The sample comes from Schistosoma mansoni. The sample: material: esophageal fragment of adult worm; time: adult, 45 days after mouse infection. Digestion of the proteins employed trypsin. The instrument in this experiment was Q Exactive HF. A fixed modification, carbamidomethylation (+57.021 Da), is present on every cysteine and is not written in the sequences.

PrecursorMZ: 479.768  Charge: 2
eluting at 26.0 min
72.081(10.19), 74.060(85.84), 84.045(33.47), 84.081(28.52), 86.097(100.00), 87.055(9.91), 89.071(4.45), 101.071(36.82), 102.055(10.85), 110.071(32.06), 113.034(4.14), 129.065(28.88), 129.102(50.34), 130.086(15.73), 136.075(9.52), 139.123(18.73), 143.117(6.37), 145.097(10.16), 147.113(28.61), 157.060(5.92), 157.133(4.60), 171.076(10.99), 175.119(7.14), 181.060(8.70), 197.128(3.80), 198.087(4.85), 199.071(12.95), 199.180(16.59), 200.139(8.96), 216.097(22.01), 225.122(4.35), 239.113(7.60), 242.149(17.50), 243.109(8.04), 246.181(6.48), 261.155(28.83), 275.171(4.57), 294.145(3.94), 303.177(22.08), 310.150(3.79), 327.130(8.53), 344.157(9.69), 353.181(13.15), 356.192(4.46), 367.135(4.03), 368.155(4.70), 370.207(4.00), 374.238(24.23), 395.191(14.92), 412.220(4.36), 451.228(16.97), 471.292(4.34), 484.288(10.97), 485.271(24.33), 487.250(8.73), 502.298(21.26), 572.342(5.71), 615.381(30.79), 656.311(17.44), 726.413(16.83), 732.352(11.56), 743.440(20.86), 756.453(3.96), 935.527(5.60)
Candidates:
- TNQLQLNK (99%)
PTMs: none
Molecular formula: C40H71N13O14
Intensity explained: 64%
Bond coverage: 6 of 7
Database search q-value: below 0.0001
Observed mass: 957.521 Da
What each peak is: y_1 = 147.11; y_2 = 261.16; y_3 = 374.24; y_4 = 502.30; y_5 = 615.38; y_6 = 743.44; b_2 = 216.10; b_3 = 344.16; y_1-H2O = 129.10; y_1-NH3 = 130.09; y_4-H2O = 484.29; y_4-NH3 = 485.27; y_6-NH3 = 726.41; b_2-H2O = 198.09; b_2-NH3 = 199.07; b_3-NH3 = 327.13; a_1 = 74.06; QL internal = 242.15; NQ internal = 243.11; NQL internal = 356.19; QLQ internal = 370.21; immonium Q-NH3 = 84.05; immonium K-NH3 = 84.08; immonium L/I = 86.10; immonium N = 87.06; immonium Q = 101.07